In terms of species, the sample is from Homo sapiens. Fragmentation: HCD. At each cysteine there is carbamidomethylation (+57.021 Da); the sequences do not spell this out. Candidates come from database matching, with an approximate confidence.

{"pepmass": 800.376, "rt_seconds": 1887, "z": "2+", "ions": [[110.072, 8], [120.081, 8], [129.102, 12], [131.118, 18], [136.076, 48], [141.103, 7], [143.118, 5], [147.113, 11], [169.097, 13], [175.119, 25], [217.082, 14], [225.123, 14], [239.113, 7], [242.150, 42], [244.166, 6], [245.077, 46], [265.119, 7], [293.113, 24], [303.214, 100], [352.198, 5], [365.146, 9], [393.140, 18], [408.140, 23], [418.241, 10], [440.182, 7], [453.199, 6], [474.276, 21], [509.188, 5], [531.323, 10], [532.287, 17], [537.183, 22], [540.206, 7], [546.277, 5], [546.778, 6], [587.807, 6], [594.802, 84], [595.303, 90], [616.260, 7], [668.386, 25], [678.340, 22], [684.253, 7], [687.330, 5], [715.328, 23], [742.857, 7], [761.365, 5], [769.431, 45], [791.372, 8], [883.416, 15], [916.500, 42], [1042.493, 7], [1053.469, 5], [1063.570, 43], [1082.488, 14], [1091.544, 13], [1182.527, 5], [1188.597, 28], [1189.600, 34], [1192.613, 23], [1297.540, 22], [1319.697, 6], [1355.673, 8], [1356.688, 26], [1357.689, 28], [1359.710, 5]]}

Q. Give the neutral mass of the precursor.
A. Neutral mass = 2 × (m/z − 1.00728) = 1598.737 Da.

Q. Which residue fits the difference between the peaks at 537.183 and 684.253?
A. A difference of 147.070 is observed; it matches phenylalanine (F), residue mass 147.068.

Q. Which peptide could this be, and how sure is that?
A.
1) DEYEFFTHLDKR (prob. 99%)

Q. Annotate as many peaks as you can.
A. Imm-H (110.072) | Imm-F (120.081) | Imm-Y (136.076) | y1 (175.119) | a2 (217.082) | internal-TH (239.113) | b2 (245.077) | internal-EY-CO (265.119) | internal-EY (293.113) | y2 (303.214) | internal-THL (352.198) | b3 (408.140) | y3 (418.241) | internal-YEF (440.182) | a4 (509.188) | y4 (531.323) | y8(2+) (532.287) | b4 (537.183) | y9-H2O(2+) (587.807) | y5 (668.386) | y10(2+) (678.340) | b5 (684.253) | y11(2+) (742.857) | y6 (769.431) | precursor-H2O(2+) (791.372) | y7 (916.500) | y8 (1063.570) | y9 (1192.613) | b10 (1297.540) | y10 (1355.673)

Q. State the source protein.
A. Phenylalanine-4-hydroxylase (PAH, P00439), residues 75 to 86.